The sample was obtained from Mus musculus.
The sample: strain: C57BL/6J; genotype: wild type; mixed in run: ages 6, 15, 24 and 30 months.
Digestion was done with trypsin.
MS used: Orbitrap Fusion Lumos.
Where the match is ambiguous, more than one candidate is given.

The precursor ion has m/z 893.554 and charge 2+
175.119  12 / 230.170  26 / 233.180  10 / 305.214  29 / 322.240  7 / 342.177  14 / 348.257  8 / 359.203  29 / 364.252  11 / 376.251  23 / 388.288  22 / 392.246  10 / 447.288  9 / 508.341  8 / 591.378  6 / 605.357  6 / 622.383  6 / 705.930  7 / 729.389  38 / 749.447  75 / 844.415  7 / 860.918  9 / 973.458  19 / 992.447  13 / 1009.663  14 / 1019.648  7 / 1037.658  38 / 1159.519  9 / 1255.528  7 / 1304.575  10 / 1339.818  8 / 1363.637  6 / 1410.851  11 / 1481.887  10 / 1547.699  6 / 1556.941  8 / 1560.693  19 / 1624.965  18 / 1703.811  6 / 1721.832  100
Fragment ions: y2+ 508.341 | y5+ 749.447 | y6++ 591.378 | y8+ 1339.818 | y9+ 1410.851 | y9++ 705.930 | b1+ 376.251 | b2+ 447.288 | b4+ 605.357 | b5+ 1037.658 | b5-H2O+ 1019.648 | a1+ 348.257 | a5+ 1009.663 | intact tag 305.214
Suggested sequence: (tmtpro)-AAGTK(tmtpro)PGSGK(tmtpro)
Match confidence: 99%
Calculated monoisotopic mass: 1785.0930 Da
Matched intensity: 36%
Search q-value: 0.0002
Measured neutral mass: 1785.093 Da